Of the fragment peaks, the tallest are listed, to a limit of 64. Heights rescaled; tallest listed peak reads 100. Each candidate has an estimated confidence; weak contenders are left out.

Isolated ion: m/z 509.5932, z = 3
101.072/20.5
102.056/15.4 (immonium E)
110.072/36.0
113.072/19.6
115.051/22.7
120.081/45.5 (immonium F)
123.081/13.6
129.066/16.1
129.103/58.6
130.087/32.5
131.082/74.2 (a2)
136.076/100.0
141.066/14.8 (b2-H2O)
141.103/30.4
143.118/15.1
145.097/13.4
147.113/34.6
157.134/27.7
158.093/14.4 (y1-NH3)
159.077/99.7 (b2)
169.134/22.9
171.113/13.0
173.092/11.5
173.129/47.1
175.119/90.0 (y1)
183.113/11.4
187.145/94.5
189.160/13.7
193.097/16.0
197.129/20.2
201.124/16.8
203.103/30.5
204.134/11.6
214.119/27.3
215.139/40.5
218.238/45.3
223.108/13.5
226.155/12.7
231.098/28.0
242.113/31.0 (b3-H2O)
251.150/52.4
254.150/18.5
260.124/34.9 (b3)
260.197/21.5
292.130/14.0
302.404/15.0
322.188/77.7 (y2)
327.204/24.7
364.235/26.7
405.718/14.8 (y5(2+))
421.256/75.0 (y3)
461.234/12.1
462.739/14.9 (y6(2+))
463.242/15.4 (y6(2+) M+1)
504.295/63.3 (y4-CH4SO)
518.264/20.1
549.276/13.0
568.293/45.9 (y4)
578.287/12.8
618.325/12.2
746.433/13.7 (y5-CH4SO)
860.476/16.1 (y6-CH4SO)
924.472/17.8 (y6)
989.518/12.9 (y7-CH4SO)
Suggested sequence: TGTLTENK[+114.0429]M[+15.9949]VFR
P(correct): 99%
Modifications: a diglycine remnant of ubiquitin on K8 and oxidation on M9 | Molecular formula: C64H107N19O22S | Precursor mass error: +1.2 ppm | Explained intensity: 40% | Backbone bonds with an ion: 8 of 11 | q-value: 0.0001 | Precursor neutral mass: 1525.758 Da

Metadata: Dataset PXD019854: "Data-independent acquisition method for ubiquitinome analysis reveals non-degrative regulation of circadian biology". Biological source: Homo sapiens. Experimental condition: strain: U2OS; material: cells; treatment: MG132 (proteasome inhibitor); dose: 10 µM; time: 4 h; medium: DMEM with 10% fetal bovine serum; extract: diGly (K-ε-GG) antibody enrichment; fraction: pool P1. Proteins were digested with trypsin. Fragment spectra were generated by HCD and measured on Q Exactive.